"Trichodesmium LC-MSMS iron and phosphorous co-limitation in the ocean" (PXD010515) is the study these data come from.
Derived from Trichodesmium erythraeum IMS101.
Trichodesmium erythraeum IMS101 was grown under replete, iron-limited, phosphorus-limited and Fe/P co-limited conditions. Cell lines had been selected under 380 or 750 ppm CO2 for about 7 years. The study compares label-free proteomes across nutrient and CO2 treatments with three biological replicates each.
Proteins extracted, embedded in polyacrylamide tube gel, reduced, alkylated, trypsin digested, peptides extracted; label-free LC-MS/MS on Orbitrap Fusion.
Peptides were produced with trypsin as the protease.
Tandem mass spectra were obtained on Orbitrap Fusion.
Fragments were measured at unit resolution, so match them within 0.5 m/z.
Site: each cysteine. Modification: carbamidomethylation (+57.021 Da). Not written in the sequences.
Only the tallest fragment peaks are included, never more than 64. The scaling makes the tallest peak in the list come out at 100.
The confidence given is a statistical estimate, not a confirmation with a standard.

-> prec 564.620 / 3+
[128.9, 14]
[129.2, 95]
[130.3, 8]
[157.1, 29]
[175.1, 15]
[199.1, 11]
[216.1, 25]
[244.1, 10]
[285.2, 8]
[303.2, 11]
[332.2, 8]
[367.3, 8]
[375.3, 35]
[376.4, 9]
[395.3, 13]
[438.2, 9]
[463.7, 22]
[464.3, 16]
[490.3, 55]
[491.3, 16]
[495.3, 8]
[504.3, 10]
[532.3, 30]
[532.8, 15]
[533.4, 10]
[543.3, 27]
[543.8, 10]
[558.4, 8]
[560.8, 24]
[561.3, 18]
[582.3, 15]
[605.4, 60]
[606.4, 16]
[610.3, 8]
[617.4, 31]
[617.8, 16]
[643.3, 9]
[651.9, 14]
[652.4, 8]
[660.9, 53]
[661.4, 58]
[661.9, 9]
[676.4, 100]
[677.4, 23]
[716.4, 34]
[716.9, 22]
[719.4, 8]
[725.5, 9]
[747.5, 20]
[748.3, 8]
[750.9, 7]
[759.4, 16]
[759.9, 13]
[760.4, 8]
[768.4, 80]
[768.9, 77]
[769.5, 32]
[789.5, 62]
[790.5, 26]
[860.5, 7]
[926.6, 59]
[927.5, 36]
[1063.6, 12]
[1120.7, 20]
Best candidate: GVSQSLGHHIAN(deam)DTVR
Confidence: 0.98
Modified residues: deamidation on N12
Monoisotopic mass: 1690.8387 Da
Share of listed intensity explained: 64%
Cleavages seen: 13 of 15
Protein: Nitrogenase protein alpha chain (nifD, O84929)
Protein positions: 186-201
Order not fixed by the main ion series: G1-V2, T14-V15
What each peak is:
175.1 y1
375.3 y3
490.3 y4
605.4 y5
303.2 y5++
676.4 y6
789.5 y7
395.3 y7++
926.6 y8
463.7 y8++
1063.6 y9
532.3 y9++
1120.7 y10
560.8 y10++
617.4 y11++
660.9 y12++
768.4 y14++
157.1 b2
244.1 b3
651.9 y12-H2O++
129.2 a2
216.1 a3
759.4 b15++ or y14-H2O++
376.4 y3 M+1
491.3 y4 M+1
606.4 y5 M+1
677.4 y6 M+1
790.5 y7 M+1
927.5 y8 M+1